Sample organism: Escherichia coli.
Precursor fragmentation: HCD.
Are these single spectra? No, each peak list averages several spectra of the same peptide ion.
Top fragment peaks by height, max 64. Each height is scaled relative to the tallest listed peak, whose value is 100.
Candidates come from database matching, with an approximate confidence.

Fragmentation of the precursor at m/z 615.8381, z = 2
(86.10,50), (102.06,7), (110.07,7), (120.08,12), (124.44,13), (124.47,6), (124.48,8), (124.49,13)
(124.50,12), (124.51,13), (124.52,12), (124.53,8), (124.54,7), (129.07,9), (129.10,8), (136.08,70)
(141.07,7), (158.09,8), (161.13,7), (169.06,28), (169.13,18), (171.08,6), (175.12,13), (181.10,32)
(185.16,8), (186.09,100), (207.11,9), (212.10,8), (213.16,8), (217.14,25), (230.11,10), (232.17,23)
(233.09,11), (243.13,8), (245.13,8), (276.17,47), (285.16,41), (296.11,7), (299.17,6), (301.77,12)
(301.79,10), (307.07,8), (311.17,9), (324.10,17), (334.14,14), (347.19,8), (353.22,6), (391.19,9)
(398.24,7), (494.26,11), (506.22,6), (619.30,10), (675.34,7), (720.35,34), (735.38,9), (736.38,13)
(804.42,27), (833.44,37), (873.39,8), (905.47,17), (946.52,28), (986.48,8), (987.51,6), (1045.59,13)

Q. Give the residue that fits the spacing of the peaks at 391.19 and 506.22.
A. A gap of 115.03 fits aspartate (D), residue mass 115.03.

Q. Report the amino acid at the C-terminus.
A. Arginine, R.

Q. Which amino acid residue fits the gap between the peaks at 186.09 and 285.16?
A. Spacing 99.07 -> valine (V), residue mass 99.07.

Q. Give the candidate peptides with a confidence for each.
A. GQVLLTLDDTR, high, 99%

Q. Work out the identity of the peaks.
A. 175.12 y1 | 276.17 y2 | 391.19 y3 | 506.22 y4 | 619.30 y5 | 720.35 y6 | 833.44 y7 | 946.52 y8 | 1045.59 y9 | 186.09 b2 | 285.16 b3 | 398.24 b4 | 169.06 b2-NH3 | 158.09 a2 | 185.16 int VL-CO | 213.16 int VL | 86.10 Imm-L/I

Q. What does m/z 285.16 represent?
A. Ion: b3. m/z: 285.16. Corresponds to the first 3 residues (GQV), charge 1+.

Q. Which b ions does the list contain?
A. b2, b3 and b4.

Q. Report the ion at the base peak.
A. m/z 186.09 represents b2, namely the first 2 residues (GQ), charge 1+.

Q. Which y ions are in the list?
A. y1, y2, y3, y4, y5, y6, y7, y8 and y9.